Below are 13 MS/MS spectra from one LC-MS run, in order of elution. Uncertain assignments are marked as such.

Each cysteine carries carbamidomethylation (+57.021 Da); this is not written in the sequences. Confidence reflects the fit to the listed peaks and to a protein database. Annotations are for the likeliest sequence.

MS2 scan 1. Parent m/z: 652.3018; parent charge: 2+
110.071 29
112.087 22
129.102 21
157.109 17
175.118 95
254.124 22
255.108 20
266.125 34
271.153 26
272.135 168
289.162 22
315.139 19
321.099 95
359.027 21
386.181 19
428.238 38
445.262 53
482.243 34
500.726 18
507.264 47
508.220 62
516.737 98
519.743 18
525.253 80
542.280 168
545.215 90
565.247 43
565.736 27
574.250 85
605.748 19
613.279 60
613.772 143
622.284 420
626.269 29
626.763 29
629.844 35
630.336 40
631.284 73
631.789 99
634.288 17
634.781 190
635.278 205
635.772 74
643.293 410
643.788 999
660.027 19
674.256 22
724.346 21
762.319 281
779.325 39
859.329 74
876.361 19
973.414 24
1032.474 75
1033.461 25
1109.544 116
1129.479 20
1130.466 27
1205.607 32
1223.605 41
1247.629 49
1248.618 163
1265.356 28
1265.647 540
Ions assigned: 643.788 precursor-NH3^2+, 643.293 precursor-H2O^2+, 272.135 y2-NH3, 542.280 y4-NH3, 175.118 y1, 859.329 b7, 508.220 b8^2+, 445.262 y3, 507.264 b4, 565.247 b9^2+, 630.336 y5, 779.325 y6-H2O, 428.238 y3-NH3, 266.125 b2, 110.071 imm(H), 271.153 y2-H2O, 674.256 b5, 112.087 imm(R-NH3), 289.162 y2, 1129.479 b9, 519.743 y8^2+, 157.109 y1-H2O
Sequences that fit:
1. HQLQEANRNR plus a calcium ion in place of two protons (+37.947 Da), site not determined [90%]
Organism: Mus musculus
Neutral mass: 1302.589 Da

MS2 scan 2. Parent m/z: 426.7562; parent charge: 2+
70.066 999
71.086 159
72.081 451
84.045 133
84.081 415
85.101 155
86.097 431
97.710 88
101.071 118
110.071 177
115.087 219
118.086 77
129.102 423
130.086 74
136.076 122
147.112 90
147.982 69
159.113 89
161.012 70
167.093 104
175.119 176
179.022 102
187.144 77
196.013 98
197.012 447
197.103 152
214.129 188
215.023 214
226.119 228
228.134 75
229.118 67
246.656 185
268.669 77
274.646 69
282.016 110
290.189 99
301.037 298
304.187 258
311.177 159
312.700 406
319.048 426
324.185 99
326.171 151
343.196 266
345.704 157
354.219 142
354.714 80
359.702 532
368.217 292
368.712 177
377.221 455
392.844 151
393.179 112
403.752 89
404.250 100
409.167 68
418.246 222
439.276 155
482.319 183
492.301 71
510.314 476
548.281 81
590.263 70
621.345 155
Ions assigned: 70.066 imm(P), 359.702 b7-NH3^2+, 510.314 b5, 72.081 imm(V), 84.081 imm(K-NH3), 368.217 b7^2+, 343.196 y3, 304.187 b6^2+, 418.246 precursor-NH3^2+, 214.129 b2, 246.656 b5-H2O^2+, 482.319 a5, 439.276 b4, 197.103 b2-NH3, 326.171 y3-NH3, 84.045 imm(Q-NH3), 101.071 imm(Q), 118.086 y1, 228.134 y2-H2O, 492.301 b5-H2O, 229.118 y2-NH3
Sequences that fit:
1. GRPKAPQV [98%]
Modified residues: none
Calculated monoisotopic mass: 851.4977 Da
Neutral mass: 851.498 Da

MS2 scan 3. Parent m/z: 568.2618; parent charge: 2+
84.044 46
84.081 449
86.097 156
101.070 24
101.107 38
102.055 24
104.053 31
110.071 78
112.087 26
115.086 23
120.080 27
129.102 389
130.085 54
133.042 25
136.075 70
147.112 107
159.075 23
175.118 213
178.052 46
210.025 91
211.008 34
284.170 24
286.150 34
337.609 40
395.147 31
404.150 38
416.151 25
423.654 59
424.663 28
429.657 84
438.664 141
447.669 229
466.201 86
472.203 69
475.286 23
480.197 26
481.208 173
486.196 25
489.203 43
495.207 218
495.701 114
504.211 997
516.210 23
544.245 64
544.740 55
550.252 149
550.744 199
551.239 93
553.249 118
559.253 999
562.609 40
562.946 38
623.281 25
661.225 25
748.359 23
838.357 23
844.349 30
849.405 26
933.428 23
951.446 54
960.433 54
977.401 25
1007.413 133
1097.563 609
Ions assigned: 559.253 precursor-H2O^2+, 504.211 y8^2+, 84.081 imm(K-NH3), 129.102 y1-H2O, 495.207 b8^2+, 86.097 imm(L/I), 438.664 b7^2+, 1007.413 y8, 495.701 y8-NH3^2+, 147.112 y1, 429.657 b7-H2O^2+, 136.075 imm(Y), 130.085 y1-NH3, 84.044 imm(Q-NH3), 101.107 a1, 104.053 imm(M), 395.147 b6^2+, 844.349 y7, 486.196 b8-H2O^2+, 661.225 b5, 101.070 imm(Q), 475.286 y4
Sequences that fit:
1. KYAMEQSIK and a calcium ion in place of two protons (+37.947 Da), position not fixed by the fragments [90%]
Neutral mass: 1134.509 Da

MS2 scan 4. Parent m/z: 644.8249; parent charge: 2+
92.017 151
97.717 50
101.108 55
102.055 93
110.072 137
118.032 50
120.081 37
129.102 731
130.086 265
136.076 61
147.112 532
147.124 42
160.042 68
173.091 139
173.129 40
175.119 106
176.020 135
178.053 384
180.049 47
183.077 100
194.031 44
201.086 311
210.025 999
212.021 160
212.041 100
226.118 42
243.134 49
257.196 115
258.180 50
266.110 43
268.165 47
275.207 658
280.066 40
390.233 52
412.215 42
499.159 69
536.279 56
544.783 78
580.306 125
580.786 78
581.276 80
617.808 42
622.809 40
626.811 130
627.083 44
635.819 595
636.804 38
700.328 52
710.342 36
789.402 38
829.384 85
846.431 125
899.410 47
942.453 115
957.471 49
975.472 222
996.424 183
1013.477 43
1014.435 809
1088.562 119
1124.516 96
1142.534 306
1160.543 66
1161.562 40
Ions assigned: 1014.435 b9, 129.102 y1-H2O, 275.207 y2, 635.819 precursor-H2O^2+, 147.112 y1, 201.086 b2, 1142.534 b10, 130.086 y1-NH3, 975.472 y8, 996.424 b9-H2O, 173.091 a2, 846.431 y7, 580.306 y10^2+, 1088.562 y9, 257.196 y2-H2O, 183.077 b2-H2O, 1124.516 b10-H2O, 102.055 a1, 544.783 y9^2+, 136.076 imm(Y), 101.108 imm(K), 258.180 y2-NH3, 957.471 y8-H2O, 243.134 int IE, 266.110 int D[+21.9819]K, 412.215 y3, 789.402 y6
Sequences that fit:
1. EAIEGTYIDKK with a sodium ion in place of a proton (+21.982 Da) (unlocalised) [90%]
Neutral mass: 1287.635 Da

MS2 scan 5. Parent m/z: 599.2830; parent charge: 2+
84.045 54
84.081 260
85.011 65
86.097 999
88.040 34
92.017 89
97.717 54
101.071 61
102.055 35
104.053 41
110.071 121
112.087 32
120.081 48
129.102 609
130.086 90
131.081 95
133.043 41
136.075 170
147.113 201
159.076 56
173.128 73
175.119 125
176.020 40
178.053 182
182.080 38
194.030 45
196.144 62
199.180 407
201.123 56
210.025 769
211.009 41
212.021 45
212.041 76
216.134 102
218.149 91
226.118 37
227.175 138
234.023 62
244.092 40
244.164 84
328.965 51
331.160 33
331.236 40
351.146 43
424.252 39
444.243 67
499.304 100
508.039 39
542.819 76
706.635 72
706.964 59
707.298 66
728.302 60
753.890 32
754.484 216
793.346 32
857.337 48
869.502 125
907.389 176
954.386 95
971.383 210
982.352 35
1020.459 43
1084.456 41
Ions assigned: 86.097 imm(L/I), 199.180 a2, 971.383 y7, 907.389 y7-CH4SO, 136.075 imm(Y), 227.175 b2, 101.071 imm(Q), 728.302 y5, 84.045 imm(E-H2O), 857.337 y6, 1084.456 y8, 104.053 imm(M), 182.080 y1, 102.055 imm(E), 88.040 imm(D), 793.346 y6-CH4SO, 112.087 imm(R-NH3)
Sequences that fit:
1. ILNEM[+15.9949]RDQY [60%]
Neutral mass: 1196.551 Da

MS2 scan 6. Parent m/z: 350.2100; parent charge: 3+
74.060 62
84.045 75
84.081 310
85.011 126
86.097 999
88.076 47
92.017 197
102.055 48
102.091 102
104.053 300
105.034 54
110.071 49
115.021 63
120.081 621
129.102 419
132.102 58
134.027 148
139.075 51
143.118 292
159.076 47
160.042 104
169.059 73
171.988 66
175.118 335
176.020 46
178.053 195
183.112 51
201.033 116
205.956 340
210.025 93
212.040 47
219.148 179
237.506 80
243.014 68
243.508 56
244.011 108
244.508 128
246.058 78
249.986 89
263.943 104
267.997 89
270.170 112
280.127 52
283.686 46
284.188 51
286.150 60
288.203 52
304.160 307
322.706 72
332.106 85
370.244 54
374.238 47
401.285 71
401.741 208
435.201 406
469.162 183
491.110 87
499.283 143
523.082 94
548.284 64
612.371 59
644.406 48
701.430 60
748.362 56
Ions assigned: 86.097 imm(L/I), 120.081 imm(F), 175.118 y1, 84.081 imm(K-NH3), 401.741 y7^2+, 219.148 a2, 322.706 y5^2+, 401.285 y3, 74.060 imm(T), 701.430 y6, 288.203 y2, 644.406 y5
Sequences that fit:
1. FVTGN[+0.9840]KILR [85%]
Modified residues: deamidation on N5
Calculated monoisotopic mass: 1047.6077 Da
Organism: Homo sapiens
Neutral mass: 1047.608 Da

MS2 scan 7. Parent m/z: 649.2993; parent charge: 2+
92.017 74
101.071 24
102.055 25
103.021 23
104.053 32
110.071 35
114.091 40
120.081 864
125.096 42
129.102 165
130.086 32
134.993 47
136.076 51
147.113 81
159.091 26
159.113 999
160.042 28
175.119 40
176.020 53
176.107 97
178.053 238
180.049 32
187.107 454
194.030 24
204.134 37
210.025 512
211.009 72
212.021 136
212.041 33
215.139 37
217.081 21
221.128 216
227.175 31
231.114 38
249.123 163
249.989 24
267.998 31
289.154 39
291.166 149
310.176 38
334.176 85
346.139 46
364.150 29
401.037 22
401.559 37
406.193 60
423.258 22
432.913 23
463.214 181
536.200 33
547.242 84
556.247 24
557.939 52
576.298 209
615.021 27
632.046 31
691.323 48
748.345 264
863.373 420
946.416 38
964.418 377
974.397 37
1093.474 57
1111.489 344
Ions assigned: 159.113 a2, 120.081 imm(F), 187.107 b2, 863.373 y9, 964.418 y10, 1111.489 y11, 748.345 y8, 221.128 int FT-CO, 576.298 y6, 463.214 y5, 129.102 y1-H2O, 249.123 int FT, 291.166 y3, 334.176 b3, 547.242 y11-H2O^2+, 147.113 y1, 406.193 y4, 1093.474 y11-H2O, 691.323 y7, 346.139 int FTD-H2O, 946.416 y10-H2O, 231.114 int FT-H2O, 204.134 y2, 130.086 y1-NH3, 364.150 int FTD, 556.247 y11^2+, 217.081 int TD
Sequences that fit:
1. SVFTDGDLGDSGK [99%]
Modified residues: none
Calculated monoisotopic mass: 1296.5834 Da
Neutral mass: 1296.584 Da

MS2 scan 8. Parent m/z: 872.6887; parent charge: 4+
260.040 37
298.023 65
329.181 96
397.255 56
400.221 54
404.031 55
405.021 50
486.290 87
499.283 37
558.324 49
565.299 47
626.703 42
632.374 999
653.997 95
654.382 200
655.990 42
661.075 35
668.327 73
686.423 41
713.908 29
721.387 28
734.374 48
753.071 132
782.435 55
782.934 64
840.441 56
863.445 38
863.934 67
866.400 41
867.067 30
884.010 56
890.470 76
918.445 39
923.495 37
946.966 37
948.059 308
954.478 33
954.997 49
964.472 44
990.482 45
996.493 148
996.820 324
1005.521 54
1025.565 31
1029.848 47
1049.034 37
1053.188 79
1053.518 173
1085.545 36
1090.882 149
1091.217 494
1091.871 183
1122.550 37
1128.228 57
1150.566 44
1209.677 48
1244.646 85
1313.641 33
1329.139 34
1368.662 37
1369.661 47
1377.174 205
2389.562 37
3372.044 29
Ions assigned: 1091.217 y30^3+, 996.820 y27^3+, 1053.518 y29^3+, 329.181 b3, 890.470 y16^2+, 782.934 y14^2+ isotope, 397.255 y3, 782.435 y14^2+, 400.221 b4, 1005.521 y18^2+, 954.997 y17^2+, 1029.848 y28^3+, 964.472 y26^3+, 1368.662 y25-H2O^2+, 1049.034 y19^2+, 499.283 b5, 1329.139 y24^2+
Sequences that fit:
1. SQLAVPHPETQDSSTQ[+0.9840]TDTSHSGITNKLQHLK via the M+1 peak [40%]
2. SQLAVPHPETQDSSTQTDTSHSGITNKLQHLK via the M+2 peak [25%]
3. SQLAVPHPETQDSSTQTDTSHSGITN[+0.9840]KLQHLK via the M+1 peak [20%]
4. SQLAVPHPETQDSSTQTDTSHSGITNKLQ[+0.9840]HLK via the M+1 peak [5%]
Deamidation and a 13C precursor both add about 1 Da.
Organism: Homo sapiens
Neutral mass: 3486.726 Da (M+1 peak)

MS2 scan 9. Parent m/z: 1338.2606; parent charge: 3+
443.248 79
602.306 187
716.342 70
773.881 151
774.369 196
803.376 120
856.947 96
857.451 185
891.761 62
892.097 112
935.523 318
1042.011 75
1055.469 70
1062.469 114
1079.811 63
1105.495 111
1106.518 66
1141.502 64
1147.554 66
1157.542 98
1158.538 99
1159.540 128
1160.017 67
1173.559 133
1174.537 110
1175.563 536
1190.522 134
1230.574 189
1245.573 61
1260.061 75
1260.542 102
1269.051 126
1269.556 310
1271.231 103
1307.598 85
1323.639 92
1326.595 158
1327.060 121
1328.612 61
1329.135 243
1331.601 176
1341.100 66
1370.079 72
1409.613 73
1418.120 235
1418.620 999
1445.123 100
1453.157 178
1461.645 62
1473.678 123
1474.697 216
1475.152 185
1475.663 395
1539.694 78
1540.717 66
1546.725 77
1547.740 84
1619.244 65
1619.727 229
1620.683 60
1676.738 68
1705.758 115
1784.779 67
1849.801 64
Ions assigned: 1418.620 y26^2+, 1175.563 b10, 1475.663 y27^2+ isotope, 1269.556 y23^2+, 1230.574 y11, 602.306 y5, 1475.152 y27^2+, 1331.601 y12, 773.881 y14^2+, 1173.559 y10, 1159.540 b10-NH3 isotope, 1473.678 b13, 803.376 y7, 1062.469 b9, 1105.495 y20^2+, 1260.542 y23-H2O^2+, 1158.538 b10-NH3, 1157.542 b10-H2O, 1547.740 y14 isotope, 443.248 b4, 1546.725 y14, 1409.613 y26-H2O^2+, 1370.079 y25^2+, 716.342 y6, 1676.738 y30^2+, 1784.779 y32^2+, 1619.244 y29^2+
Sequences that fit:
1. SLLESEDCKLPSNPCATTN[+0.9840]ACDKSTGPCISNPCGLR via the M+2 peak [85%]
2. SLLESEDCKLPSN[+0.9840]PCATTNACDKSTGPCISNPCGLR via the M+2 peak [5%]
Modified residues: deamidation on N19
Calculated monoisotopic mass: 4009.7584 Da
Organism: Homo sapiens
Neutral mass: 4011.760 Da (M+2 peak)

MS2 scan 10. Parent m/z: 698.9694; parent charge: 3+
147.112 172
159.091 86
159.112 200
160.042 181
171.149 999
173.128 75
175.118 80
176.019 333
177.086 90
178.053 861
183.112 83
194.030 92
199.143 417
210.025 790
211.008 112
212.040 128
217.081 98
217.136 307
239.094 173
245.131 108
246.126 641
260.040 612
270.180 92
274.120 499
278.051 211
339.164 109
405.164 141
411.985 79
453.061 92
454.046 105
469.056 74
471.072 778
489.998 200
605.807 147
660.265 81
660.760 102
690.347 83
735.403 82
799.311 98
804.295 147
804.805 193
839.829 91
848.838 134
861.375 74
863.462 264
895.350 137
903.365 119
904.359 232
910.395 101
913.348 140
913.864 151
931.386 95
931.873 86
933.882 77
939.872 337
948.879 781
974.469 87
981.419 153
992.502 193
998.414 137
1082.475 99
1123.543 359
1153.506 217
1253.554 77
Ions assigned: 171.149 a2, 948.879 y16^2+, 199.143 b2, 939.872 y16-H2O^2+, 904.359 y15-H2O^2+, 998.414 y17^2+, 848.838 y14^2+, 903.365 b15^2+, 799.311 y13^2+, 270.180 b3, 839.829 y14-H2O^2+, 177.086 y2, 660.265 y11^2+
Sequences that fit:
1. VVAEVYDQERFDNSDLSA plus a calcium ion in place of two protons (+37.947 Da), site not determined [40%]
Neutral mass: 2093.886 Da

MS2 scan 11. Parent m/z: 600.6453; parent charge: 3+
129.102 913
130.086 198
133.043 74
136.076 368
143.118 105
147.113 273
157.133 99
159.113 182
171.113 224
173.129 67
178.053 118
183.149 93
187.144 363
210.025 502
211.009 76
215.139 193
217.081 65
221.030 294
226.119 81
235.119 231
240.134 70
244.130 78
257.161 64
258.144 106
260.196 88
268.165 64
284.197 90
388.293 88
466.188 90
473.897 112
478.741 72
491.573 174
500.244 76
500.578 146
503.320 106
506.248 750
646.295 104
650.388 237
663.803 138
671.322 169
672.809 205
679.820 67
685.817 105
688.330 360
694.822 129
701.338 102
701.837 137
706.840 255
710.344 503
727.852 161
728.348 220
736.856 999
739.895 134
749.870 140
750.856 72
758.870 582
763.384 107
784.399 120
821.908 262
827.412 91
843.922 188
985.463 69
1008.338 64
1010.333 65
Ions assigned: 129.102 y1-H2O, 506.248 y13^3+, 758.870 y13^2+, 710.344 y12^2+, 147.113 y1, 171.113 b2, 130.086 y1-NH3, 843.922 y15^2+, 749.870 y13-H2O^2+, 701.837 y12-H2O^2+ isotope, 258.144 y2-NH3, 143.118 a2, 701.338 y12-H2O^2+, 284.197 b3, 257.161 y2-H2O, 268.165 int GLP
Sequences that fit:
1. LGLPPLTPEQQEALQK with a calcium ion in place of two protons (+37.947 Da) (unlocalised) [40%]
Neutral mass: 1798.914 Da

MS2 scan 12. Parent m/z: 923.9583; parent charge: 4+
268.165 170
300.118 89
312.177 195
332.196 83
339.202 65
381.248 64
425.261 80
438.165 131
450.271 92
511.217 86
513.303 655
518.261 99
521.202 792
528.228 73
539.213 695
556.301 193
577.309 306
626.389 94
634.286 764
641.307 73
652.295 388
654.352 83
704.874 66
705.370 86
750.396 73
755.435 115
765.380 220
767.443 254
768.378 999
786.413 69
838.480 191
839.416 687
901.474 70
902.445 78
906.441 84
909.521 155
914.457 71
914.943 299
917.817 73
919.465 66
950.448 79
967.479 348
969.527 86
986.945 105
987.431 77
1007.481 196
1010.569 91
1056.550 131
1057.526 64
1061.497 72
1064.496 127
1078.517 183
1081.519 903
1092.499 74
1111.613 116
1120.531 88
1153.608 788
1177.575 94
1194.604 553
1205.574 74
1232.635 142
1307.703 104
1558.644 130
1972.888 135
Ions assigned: 1153.608 y11, 513.303 y5, 577.309 y11^2+, 268.165 int VAP, 1972.888 b17, 1056.550 y10, 1558.644 b13, 755.435 y7, 986.945 b17^2+, 626.389 y6, 1010.569 y20-NH3^2+, 300.118 int PSD, 1120.531 b20^2+, 969.527 y9, 528.228 int PSDVE, 919.465 precursor-NH3^4+, 339.202 int APLG, 381.248 int VAPL
Sequences that fit:
1. EKNEAENLEENEEPFVAPLGLSVPSDVELPPTAK via the M+1 peak [80%]
Neutral mass: 3691.804 Da (M+1 peak)

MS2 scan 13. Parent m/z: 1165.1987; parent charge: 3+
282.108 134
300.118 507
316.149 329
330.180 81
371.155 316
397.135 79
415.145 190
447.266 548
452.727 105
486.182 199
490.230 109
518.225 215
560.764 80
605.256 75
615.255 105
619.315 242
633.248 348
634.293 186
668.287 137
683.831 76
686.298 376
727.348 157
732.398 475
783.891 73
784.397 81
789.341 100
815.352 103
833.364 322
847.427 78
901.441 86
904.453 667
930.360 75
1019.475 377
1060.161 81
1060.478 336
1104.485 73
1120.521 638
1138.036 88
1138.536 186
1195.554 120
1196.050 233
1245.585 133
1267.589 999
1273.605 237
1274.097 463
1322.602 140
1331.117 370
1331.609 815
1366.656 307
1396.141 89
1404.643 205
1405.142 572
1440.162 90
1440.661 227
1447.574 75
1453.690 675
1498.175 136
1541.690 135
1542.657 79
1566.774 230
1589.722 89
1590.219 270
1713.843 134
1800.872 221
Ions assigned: 1267.589 y12, 1331.609 y25^2+ isotope, 1453.690 y14, 904.453 y9, 1120.521 y11, 1405.142 y26^2+ isotope, 447.266 y4, 300.118 int DPS, 732.398 y7, 1019.475 y10, 686.298 b7, 1331.117 y25^2+, 633.248 int PSDAFN[+0.9840], 316.149 b3, 833.364 b8, 371.155 int PSDA, 1366.656 y13, 1590.219 y30^2+ isotope, 619.315 y6, 1196.050 y22^2+ isotope, 1566.774 y15, 1440.661 y27^2+ isotope, 1800.872 y17, 518.225 int PSDAF, 1404.643 y26^2+, 415.145 int DPSD, 1138.536 y21^2+ isotope, 634.293 y12^2+, 727.348 y14^2+, 1322.602 y25-NH3^2+, 668.287 b7-H2O, 282.108 int DPS-H2O, 1713.843 y16, 1195.554 y22^2+, 615.255 b6, 452.727 y9^2+, 815.352 b8-H2O, 1440.162 y27^2+, 1589.722 y30^2+, 1138.036 y21^2+, 784.397 y15^2+ isotope, 560.764 y11^2+, 847.427 y8, 683.831 y13^2+, 783.891 y15^2+, 1104.485 b11
Sequences that fit:
1. SLDPSDAFN[+0.9840]GVDCNSLSFLSVFTDGDLGDSGKR [75%]
2. SLDPSDAFNGVDCN[+0.9840]SLSFLSVFTDGDLGDSGKR [10%]
The peaks do not settle the modification site.
Neutral mass: 3492.574 Da

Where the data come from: Species listed for the study: Homo sapiens and Mus musculus. The protease here was trypsin. The instrument used was Q Exactive.